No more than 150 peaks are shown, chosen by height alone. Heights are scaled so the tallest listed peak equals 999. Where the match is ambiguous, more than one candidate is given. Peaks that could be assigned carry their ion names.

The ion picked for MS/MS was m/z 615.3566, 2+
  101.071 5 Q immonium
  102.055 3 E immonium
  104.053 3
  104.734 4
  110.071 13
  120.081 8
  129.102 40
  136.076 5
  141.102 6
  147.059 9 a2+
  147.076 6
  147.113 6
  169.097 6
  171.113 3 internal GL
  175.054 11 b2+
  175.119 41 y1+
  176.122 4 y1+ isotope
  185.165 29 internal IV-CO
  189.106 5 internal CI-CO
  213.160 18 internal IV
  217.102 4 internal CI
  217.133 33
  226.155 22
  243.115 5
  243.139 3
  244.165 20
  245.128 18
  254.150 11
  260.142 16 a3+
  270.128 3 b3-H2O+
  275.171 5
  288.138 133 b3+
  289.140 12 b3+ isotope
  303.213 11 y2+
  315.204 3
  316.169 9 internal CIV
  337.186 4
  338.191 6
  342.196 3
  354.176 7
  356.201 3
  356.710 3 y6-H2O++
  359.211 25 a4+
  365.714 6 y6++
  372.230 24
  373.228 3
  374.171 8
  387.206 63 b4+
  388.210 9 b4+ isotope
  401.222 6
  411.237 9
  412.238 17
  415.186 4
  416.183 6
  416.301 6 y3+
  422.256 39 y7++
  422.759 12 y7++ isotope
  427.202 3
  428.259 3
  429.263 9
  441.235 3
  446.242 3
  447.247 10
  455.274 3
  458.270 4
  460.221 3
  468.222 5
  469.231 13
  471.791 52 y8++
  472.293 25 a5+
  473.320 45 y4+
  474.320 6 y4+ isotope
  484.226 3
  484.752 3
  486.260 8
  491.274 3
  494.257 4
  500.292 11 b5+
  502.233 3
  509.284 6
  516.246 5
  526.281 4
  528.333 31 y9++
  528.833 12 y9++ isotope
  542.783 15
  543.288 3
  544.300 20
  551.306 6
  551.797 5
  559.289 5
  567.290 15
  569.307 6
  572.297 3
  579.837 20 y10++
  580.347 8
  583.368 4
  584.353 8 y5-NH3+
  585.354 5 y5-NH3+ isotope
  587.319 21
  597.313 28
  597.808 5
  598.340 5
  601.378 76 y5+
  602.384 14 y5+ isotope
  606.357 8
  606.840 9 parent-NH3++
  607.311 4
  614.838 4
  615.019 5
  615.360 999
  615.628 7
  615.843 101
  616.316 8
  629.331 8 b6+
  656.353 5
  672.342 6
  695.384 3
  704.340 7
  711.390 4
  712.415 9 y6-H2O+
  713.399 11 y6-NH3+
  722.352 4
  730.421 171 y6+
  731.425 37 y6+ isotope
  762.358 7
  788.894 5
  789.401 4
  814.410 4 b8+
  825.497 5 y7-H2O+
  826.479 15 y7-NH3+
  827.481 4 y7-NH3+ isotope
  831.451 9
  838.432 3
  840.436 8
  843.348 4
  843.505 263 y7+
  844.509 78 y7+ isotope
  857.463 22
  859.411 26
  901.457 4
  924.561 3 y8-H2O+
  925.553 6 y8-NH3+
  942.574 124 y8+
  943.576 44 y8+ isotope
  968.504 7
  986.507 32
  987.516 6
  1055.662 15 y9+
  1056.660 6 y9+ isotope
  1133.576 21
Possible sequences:
  ACIVLEQGLKR - 0.99
Modifications: none | Molecular formula: C53H96N16O15S | Monoisotopic mass: 1228.6962 Da | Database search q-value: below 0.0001 | Source protein: Pseudouridine synthase (Amuc_0242, B2UMD6) | Neutral mass: 1228.699 Da

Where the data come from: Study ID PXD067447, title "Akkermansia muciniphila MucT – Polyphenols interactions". The material is from Akkermansia muciniphila ATCC BAA-835. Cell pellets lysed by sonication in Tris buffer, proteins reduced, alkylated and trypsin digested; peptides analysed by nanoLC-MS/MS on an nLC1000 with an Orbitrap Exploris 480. Conditions of this sample: strain: MucT (ATCC BAA-835); material: cells; medium: basal medium; treatment: vehicle control; time: 21 h. Enzyme used for proteolysis: trypsin. Spectra were recorded on Orbitrap Exploris 480 using HCD fragmentation.